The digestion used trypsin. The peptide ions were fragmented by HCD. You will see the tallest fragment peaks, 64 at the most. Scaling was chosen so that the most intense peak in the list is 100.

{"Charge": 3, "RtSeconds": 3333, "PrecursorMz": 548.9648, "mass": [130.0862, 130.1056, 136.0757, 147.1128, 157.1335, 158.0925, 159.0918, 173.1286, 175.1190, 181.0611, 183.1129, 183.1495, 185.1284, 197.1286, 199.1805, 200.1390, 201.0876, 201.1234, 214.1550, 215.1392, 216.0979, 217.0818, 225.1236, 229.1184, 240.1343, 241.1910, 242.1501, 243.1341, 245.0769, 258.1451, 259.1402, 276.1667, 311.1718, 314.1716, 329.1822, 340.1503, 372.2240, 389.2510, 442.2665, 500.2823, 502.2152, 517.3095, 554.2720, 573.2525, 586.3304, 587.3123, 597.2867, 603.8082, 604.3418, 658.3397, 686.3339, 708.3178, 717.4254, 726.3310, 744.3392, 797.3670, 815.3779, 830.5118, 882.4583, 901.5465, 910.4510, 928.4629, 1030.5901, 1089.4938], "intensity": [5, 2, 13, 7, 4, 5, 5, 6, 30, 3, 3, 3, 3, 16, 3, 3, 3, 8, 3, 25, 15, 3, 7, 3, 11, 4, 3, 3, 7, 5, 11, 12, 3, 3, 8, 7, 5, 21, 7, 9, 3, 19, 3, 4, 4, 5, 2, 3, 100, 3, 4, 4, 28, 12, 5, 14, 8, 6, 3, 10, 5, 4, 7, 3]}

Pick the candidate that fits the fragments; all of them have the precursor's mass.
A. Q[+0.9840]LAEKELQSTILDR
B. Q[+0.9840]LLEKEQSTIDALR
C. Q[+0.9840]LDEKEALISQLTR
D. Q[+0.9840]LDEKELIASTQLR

The answer is C. The counts of b and y ions that match are 3 for A, 2 for B, 13 for C and 7 for D.

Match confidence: very strong, 99%
Assigned peaks:
m/z 175.1190: y1+
m/z 276.1667: y2+
m/z 389.2510: y3+
m/z 517.3095: y4+
m/z 604.3418: y5+
m/z 717.4254: y6+
m/z 830.5118: y7+
m/z 901.5465: y8+
m/z 1030.5901: y9+
m/z 243.1341: b2+
m/z 744.3392: b6+
m/z 815.3779: b7+
m/z 928.4629: b8+
m/z 158.0925: y1-NH3+
m/z 259.1402: y2-NH3+
m/z 372.2240: y3-NH3+
m/z 500.2823: y4-NH3+
m/z 586.3304: y5-H2O+
m/z 587.3123: y5-NH3+
m/z 225.1236: b2-H2O+
m/z 340.1503: b3-H2O+
m/z 597.2867: b5-H2O+
m/z 726.3310: b6-H2O+
m/z 797.3670: b7-H2O+
m/z 910.4510: b8-H2O+
m/z 215.1392: a2+
m/z 157.1335: internal AL-CO
m/z 173.1286: internal IS-CO
m/z 183.1129: internal IS-H2O
m/z 185.1284: internal AL
m/z 201.0876: internal EA
m/z 201.1234: internal IS
m/z 214.1550: internal QL-CO
m/z 216.0979: internal SQ
m/z 217.0818: internal DE-CO
m/z 229.1184: internal LD
m/z 240.1343: internal EK-H2O
m/z 242.1501: internal QL
m/z 245.0769: internal DE
m/z 258.1451: internal EK
m/z 311.1718: internal KEA-H2O
m/z 314.1716: internal EAL
m/z 329.1822: internal KEA
m/z 442.2665: internal KEAL
m/z 502.2152: internal DEKE